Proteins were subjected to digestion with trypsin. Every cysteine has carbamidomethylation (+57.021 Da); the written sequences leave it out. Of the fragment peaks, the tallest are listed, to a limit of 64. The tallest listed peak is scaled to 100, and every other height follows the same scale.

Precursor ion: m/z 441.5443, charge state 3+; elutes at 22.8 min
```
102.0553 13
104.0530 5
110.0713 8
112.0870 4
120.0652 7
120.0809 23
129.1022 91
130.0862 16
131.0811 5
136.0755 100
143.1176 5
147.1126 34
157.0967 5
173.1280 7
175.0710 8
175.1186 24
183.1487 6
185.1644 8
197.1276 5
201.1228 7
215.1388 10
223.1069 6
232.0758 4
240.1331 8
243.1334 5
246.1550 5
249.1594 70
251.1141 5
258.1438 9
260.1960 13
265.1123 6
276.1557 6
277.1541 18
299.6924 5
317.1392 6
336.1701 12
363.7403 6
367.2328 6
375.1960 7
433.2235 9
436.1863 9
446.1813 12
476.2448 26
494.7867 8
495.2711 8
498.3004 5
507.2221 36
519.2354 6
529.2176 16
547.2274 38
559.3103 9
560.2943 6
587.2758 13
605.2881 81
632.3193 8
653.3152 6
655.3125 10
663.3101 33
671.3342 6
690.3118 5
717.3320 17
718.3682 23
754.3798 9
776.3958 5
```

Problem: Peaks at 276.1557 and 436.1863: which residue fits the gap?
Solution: Measured gap 160.0306 versus residue mass 160.0306: a match to cysteine (C) with carbamidomethylation.

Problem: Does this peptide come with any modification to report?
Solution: The answer is no.

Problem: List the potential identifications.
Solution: RCETLGVACEK, probability 0.99

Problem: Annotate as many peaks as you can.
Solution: 102.0553 imm E; 112.0870 imm R-NH3; 129.1022 y1-H2O; 130.0862 y1-NH3; 147.1126 y1; 258.1438 y2-H2O; 265.1123 b4-H2O++; 276.1557 y2; 317.1392 b2; 436.1863 y3; 446.1813 b3; 507.2221 y4; 519.2354 a4; 529.2176 b4-H2O; 547.2274 b4; 663.3101 y6; 717.3320 b6; 776.3958 y7

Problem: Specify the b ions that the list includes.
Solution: b2, b3, b4 and b6.

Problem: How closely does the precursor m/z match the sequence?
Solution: Referenced to the computed m/z of 441.5446, the error is -0.6 ppm.